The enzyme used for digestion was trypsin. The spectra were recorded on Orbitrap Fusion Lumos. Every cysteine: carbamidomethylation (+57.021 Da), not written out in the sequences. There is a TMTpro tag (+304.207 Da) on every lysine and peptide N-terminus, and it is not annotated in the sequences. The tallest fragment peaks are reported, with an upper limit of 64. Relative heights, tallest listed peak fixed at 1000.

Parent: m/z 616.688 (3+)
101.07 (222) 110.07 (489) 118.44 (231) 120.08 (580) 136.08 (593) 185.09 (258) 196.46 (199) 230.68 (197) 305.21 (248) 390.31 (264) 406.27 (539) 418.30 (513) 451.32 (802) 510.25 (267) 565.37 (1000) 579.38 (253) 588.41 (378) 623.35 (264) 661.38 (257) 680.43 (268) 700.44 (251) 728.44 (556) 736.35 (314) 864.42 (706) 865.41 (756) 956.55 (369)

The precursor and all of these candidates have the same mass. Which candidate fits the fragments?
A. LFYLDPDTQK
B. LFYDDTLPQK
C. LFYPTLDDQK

A fits best. b and y ion matches: 7 for A, 5 for B and 5 for C.

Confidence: high
Assigned peaks: 101.07: imm(Q); 120.08: imm(F); 136.08: imm(Y); 305.21: tag ion; 390.31: a(1); 418.30: b(1); 451.32: y(1); 565.37: b(2); 579.38: y(2); 680.43: y(3); 700.44: a(3); 728.44: b(3); 956.55: b(5)